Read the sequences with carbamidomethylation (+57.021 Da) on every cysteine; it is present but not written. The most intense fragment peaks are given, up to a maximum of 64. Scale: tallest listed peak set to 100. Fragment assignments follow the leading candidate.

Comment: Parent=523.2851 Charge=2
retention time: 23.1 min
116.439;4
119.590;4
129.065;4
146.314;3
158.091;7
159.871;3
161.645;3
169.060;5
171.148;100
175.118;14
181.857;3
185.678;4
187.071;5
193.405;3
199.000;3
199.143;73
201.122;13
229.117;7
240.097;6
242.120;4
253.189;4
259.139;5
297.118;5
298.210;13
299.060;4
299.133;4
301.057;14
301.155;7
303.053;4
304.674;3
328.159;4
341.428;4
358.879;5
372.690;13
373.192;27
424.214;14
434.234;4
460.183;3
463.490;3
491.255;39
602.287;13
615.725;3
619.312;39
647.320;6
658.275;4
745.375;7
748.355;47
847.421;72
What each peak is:
175.118  y1
434.234  y4
491.255  y5
619.312  y6
748.355  y7
847.421  y8
424.214  y8++
199.143  b2
298.210  b3
158.091  y1-NH3
259.139  y2-NH3
602.287  y6-NH3
301.155  y6-H2O++
171.148  a2
129.065  internal GA
201.122  internal VE-CO
229.117  internal VE
Proposed peptide: VVVEQGASTR (99%)
Mods: none; Chemical formula: C43H76N14O16; Intensity explained: 74%; Protein: Bm10884 (Bm1_40995, A0A1U7F238); Observed mass: 1044.556 Da; Residues the ladder does not order: A7-T9

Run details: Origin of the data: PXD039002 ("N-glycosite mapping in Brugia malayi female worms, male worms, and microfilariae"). The sample material stems from Brugia malayi. Sample details: material: whole worms; time: adult female; treatment: PNGase F deglycosylation in 18O water; extract: total tryptic peptides (no enrichment). The sample was digested using trypsin. The peptide ions were fragmented by HCD; the mass spectrometer was Q Exactive.